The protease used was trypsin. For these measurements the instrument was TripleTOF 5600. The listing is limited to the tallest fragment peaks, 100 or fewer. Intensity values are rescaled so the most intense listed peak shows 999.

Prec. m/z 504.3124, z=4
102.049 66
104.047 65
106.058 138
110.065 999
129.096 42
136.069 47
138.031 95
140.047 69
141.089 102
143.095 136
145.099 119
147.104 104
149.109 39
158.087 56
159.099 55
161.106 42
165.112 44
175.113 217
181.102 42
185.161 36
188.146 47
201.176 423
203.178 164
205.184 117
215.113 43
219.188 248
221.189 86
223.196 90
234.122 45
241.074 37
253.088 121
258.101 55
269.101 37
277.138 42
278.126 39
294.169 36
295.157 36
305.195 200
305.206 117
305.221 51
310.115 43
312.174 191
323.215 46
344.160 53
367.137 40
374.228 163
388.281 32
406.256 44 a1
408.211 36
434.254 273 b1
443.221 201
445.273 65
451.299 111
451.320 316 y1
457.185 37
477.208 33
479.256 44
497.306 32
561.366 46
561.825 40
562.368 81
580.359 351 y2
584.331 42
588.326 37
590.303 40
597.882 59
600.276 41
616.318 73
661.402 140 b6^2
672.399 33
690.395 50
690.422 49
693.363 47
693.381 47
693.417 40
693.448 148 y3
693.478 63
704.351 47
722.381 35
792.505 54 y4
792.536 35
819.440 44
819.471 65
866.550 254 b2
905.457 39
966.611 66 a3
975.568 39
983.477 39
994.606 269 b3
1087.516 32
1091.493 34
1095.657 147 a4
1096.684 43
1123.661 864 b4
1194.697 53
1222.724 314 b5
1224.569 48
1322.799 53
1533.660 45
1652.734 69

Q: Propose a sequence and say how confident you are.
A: {"[+304.2054]-EK[+304.2054]QEVVIEK[+304.2054]": "99%"}

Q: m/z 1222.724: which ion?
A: At m/z 1222.724 the ion is b5, which denotes the first 5 residues (EKQEV), charge 1+.

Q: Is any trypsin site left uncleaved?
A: 1 skipped, after K2.

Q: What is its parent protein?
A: Translation machinery-associated protein 22 (Ahy_B03g065687, A0A445A2A0), residues 98 to 106 (shared; other genes: 1).

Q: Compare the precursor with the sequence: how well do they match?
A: The calculated m/z is 504.3132, so the error is -1.6 ppm.